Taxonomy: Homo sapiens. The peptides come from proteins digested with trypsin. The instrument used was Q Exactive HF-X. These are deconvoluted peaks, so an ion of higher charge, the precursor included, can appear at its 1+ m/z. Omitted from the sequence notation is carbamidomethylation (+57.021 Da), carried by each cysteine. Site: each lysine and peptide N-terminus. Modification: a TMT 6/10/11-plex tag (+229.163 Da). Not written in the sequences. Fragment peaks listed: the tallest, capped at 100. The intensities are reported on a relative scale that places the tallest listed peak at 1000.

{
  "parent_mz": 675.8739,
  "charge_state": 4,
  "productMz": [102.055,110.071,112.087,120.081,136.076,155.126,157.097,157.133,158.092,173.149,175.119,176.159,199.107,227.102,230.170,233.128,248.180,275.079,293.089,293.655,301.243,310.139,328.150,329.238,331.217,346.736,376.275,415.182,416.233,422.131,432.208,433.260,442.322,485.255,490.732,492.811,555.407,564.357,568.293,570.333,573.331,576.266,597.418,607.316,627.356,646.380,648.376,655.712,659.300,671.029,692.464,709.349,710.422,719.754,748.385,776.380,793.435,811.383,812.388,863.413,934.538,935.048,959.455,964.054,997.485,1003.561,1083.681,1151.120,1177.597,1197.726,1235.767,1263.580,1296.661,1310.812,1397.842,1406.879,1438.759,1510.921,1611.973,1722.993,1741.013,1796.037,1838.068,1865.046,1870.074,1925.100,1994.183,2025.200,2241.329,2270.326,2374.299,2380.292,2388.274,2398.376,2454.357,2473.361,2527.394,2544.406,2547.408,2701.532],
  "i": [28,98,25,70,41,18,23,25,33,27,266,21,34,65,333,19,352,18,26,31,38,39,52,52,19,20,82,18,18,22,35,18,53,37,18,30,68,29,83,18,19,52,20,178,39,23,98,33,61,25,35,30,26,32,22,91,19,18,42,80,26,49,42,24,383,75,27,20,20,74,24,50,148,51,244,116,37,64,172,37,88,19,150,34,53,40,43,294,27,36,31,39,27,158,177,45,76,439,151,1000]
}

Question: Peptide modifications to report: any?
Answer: No modification to report.

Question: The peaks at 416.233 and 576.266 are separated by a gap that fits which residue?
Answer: The spacing of 160.033 matches cysteine (C) with carbamidomethylation, whose residue mass is 160.031.

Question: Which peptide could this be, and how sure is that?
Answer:
- EGCTVSPETISLNVKGPGLQR (99%)

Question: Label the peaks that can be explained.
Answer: imm(E) 102.055; imm(R-NH3) 112.087; y1-NH3 158.092; y1 175.119; whole tag 230.170; internal PET-H2O 310.139; internal PET 328.150; a1 331.217; internal SPET 415.182; b2 416.233; y7^2 492.811; y5 570.333; b3 576.266; y6 627.356; b4-H2O 659.300; a5 748.385; b5 776.380; b6 863.413; y8 1083.681; y9 1197.726; y10 1310.812; y11 1397.842; y12 1510.921; y13 1611.973; y14-H2O 1722.993; y14 1741.013; y15 1838.068; y16 1925.100; b19-H2O 2380.292

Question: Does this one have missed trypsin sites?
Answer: The chain stayed uncut after K15, which makes 1.

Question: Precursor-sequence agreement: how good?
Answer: From the calculated m/z, 675.8743, an error of -0.6 ppm follows.

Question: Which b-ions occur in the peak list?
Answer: b2, b3, b5 and b6.